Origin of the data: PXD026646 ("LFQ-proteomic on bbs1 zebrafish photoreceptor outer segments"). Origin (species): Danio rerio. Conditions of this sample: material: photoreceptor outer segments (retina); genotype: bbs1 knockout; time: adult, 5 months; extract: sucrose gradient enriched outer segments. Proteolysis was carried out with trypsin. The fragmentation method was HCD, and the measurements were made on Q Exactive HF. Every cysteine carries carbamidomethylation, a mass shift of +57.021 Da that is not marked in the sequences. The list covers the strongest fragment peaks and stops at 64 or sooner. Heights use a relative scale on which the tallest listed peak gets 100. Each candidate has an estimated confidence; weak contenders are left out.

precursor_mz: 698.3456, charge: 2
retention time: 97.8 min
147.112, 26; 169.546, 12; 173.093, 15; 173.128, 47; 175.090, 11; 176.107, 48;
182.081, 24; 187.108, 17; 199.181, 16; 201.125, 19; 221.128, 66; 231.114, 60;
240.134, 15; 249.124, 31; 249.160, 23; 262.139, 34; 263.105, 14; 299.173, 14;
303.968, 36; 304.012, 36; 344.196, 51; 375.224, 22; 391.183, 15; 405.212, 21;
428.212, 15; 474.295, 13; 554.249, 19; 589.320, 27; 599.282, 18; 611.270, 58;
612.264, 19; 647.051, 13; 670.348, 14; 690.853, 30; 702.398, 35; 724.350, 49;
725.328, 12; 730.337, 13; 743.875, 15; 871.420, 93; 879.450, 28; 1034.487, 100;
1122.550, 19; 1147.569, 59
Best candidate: FTLYFLGYEDK
Est. probability: 0.99
Formula: C69H94N12O19
Theoretical neutral mass: 1394.6758 Da
Mass error: +0.6 ppm
Explained intensity: 50%
Bond coverage: 9 of 10
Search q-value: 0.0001
Protein match: Lactoylglutathione lyase (glo1, Q6P696)
Protein positions: 63-73
Taxon: Danio rerio
Observed mass: 1394.677 Da
Residues the ladder does not order: F1-T2
Peak assignments: 147.11 [y1], 262.14 [y2], 391.18 [y3], 554.25 [y4], 611.27 [y5], 724.35 [y6], 871.42 [y7], 1034.49 [y8], 1147.57 [y9], 249.12 [b2], 231.11 [b2-H2O], 344.20 [b3-H2O], 221.13 [a2]